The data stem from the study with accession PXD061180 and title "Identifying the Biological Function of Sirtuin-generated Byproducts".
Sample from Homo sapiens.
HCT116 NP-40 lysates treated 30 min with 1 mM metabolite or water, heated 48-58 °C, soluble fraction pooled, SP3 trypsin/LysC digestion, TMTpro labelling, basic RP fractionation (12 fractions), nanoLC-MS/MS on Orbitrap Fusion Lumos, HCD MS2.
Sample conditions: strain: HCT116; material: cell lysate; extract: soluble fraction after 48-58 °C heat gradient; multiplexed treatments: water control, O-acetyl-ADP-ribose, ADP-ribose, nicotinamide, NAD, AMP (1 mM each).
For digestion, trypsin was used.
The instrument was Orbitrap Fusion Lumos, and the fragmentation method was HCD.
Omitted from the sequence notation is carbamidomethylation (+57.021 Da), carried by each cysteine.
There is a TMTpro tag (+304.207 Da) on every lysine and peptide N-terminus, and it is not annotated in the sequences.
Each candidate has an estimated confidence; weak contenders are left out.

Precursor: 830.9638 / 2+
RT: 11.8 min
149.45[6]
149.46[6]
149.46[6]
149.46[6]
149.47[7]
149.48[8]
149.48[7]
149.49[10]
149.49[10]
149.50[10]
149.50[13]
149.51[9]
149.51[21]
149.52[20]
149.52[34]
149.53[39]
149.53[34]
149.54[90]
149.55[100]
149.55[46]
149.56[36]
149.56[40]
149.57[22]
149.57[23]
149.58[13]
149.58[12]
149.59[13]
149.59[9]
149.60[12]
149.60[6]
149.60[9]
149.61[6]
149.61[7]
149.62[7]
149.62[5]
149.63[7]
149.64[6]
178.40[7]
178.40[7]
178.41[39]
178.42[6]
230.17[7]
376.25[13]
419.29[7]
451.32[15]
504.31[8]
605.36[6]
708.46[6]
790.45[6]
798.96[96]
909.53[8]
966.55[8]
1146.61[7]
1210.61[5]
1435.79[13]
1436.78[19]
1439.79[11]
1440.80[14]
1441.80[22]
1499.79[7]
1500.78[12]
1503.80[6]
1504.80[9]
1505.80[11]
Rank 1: AQTM(+15.99)SNSGIK - probable
Modifications: oxidation on M4; Chemical formula: C57[13C]14H123N15[15N]4O23S; Calculated mass: 1659.9111 Da; Mass error: +1.2 ppm; Matched intensity: 15%; Bonds covered: 6 of 9; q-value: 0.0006; Source protein: Aminoacyl tRNA synthase complex-interacting multifunctional protein 1 (AIMP1, Q12904); Neutral mass: 1659.913 Da; Order not shown by the fragments: S5-N6, S7-I9
Ions assigned: b1 (376.25) | y1 (451.32) | b2 (504.31) | b3 (605.36) | y4 (708.46) | p-CH4SO 2+ (798.96) | y6 (909.53) | b9-CH4SO (1146.61) | b9 (1210.61)